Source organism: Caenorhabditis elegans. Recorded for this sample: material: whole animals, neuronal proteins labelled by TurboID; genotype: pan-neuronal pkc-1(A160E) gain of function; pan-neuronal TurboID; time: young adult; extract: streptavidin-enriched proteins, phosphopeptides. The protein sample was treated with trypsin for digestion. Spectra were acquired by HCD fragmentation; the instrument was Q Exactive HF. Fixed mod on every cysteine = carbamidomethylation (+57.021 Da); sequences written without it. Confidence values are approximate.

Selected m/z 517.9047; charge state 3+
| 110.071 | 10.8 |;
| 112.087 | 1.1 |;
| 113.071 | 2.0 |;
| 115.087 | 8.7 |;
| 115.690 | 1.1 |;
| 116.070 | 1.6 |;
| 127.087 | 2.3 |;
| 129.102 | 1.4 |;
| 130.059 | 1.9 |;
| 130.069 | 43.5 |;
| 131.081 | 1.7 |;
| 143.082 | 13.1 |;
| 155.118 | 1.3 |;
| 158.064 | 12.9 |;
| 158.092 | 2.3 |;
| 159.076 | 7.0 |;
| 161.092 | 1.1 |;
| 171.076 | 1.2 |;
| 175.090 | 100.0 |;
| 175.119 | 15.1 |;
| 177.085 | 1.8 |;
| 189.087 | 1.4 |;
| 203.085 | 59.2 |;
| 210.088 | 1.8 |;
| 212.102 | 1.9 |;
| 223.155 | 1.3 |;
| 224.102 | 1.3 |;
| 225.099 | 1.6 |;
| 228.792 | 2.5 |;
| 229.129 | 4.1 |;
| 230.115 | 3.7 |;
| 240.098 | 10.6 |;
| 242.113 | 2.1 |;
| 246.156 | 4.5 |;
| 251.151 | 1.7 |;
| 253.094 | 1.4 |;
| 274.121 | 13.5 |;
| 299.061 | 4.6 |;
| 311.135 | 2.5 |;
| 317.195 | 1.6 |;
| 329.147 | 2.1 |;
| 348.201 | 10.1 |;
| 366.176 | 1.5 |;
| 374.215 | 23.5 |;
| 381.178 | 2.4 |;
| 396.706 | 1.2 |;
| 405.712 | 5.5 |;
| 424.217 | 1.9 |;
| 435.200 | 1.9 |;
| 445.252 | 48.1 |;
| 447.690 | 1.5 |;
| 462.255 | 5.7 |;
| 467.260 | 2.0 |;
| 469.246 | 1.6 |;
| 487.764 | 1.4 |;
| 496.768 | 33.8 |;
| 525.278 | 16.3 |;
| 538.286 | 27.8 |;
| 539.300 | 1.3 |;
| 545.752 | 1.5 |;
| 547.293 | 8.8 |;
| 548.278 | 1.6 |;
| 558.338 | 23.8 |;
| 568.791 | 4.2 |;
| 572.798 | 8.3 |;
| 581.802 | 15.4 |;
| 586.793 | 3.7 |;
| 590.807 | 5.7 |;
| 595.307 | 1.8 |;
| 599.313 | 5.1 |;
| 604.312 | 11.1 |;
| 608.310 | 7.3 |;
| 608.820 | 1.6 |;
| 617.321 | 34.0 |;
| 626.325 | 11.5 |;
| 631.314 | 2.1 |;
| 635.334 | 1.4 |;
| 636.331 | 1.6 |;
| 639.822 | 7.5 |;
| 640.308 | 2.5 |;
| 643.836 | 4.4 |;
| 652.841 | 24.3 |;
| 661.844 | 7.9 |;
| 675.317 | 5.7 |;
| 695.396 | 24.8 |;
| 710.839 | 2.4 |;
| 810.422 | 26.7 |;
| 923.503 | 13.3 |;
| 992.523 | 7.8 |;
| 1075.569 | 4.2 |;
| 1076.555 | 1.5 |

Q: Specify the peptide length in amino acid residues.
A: Residues: 15.

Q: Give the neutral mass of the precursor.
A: The value is 1550.692 Da, the product of (m/z − 1.00728) and 3.

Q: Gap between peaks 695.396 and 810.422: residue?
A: It works out to 115.026, which fits aspartate (D) (residue mass 115.027).

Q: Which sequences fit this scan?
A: MAASTS(ph)IDHLAGAAR
Estimated confidence: very strong, 98%
Competing matches: none close

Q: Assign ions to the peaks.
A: a2 at 175.090 | b2 at 203.085 | y5 at 445.252 | y10-98^2+ at 496.768 | y8 at 810.422 | y7 at 695.396 | y6 at 558.338 | y4 at 374.215 | y1 at 175.119 | b3 at 274.121 | y9 at 923.503 | internal AA at 143.082 | y13-98^2+ at 626.325 | immonium H at 110.071 | y7^2+ at 348.201 | y11-98^2+ at 547.293 | internal AA-28 at 115.087 | y14-98^2+ at 661.844 | y10-98 at 992.523 | internal AS at 159.076 | y12-98^2+ at 590.807 | y9^2+ at 462.255 | y13^2+ at 675.317 | y8^2+ at 405.712 | y2 at 246.156 | y2-17 at 229.129 | internal AAS at 230.115 | b14-98^2+ at 640.308 | y14^2+ at 710.839 | y1-17 at 158.092 | internal AAS-18 at 212.102 | internal HL at 251.151 | internal AS-28 at 131.081 | internal DH-28 at 225.099 | y3 at 317.195 | y10^2+ at 545.752 | internal IDH at 366.176 | internal DH at 253.094 | internal ST at 189.087 | internal HL-28 at 223.155 | y8-18^2+ at 396.706 | internal ST-18 at 171.076 | internal ST-28 at 161.092 | immonium R-17 at 112.087

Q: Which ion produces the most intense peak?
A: m/z 175.090 = a2; the first 2 residues (MA), charge 1+, minus CO.